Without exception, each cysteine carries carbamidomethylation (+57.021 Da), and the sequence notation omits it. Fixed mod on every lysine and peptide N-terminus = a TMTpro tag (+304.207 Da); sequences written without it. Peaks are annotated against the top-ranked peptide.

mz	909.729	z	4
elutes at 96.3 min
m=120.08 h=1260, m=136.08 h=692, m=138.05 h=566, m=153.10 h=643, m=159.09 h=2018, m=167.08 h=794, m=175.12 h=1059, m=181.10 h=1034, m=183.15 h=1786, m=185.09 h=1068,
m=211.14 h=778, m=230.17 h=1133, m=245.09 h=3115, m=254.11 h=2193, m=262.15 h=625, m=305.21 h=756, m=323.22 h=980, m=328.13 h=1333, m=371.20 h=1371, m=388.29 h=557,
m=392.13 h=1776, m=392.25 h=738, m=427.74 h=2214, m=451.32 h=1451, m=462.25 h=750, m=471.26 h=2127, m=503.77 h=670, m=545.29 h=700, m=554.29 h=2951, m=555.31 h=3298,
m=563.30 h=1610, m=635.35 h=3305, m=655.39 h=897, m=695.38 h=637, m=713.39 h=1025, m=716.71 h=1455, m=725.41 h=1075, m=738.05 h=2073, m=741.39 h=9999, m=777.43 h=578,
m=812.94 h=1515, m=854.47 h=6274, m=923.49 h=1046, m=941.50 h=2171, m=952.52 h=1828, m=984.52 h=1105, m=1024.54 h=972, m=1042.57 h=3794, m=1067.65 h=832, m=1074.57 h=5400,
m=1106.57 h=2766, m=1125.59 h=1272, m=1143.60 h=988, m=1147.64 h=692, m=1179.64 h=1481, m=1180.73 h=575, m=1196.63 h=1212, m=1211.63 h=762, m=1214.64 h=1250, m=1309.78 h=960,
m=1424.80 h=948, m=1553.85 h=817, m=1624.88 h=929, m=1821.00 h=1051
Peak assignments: imm. Y 136.08; imm. W 159.09; y1 175.12; internal-PL-CO 183.15; internal-PL 211.14; internal-PM(ox) 245.09; y2 262.15; tag ion 305.21; internal-PM(ox)M(ox) 392.13; b1 392.25; b2 555.31; y5 635.35; y8²⁺ 655.39; a3 713.39; y16³⁺ 738.05; b3 741.39; y10²⁺ 777.43; y11²⁺ 812.94; b4 854.47; b5-H2O 923.49; b5 941.50; y14-CH4SO²⁺ 952.52; y14²⁺ 984.52; b6-H2O 1024.54; y6 1067.65; y16-CH4SO²⁺ 1074.57; y16²⁺ 1106.57; b7-H2O 1125.59; b7 1143.60; y18-CH4SO²⁺ 1179.64; y7 1180.73; b8-H2O 1196.63; y18²⁺ 1211.63; b8 1214.64; y8 1309.78; y10 1553.85; y11 1624.88; y13 1821.00
Ranking:
1) SYWLSTTAPLPM(ox)M(ox)PVAEDEIKPYISR (confidence 99%)
Modified residues: oxidation on M12 and oxidation on M13; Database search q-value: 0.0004; Protein: Collagen alpha-2(IV) chain (COL4A2, P08572); Protein positions: 1564-1589; Taxon: Homo sapiens; Precursor neutral mass: 3634.887 Da; Order taken from the database: P9-L10, P11-M12, P14-V15, E17-D18, P22-I24

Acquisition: Organism(s): Homo sapiens. Digestion enzyme: trypsin. Acquisition details: instrument Orbitrap Exploris 480, fragmentation HCD.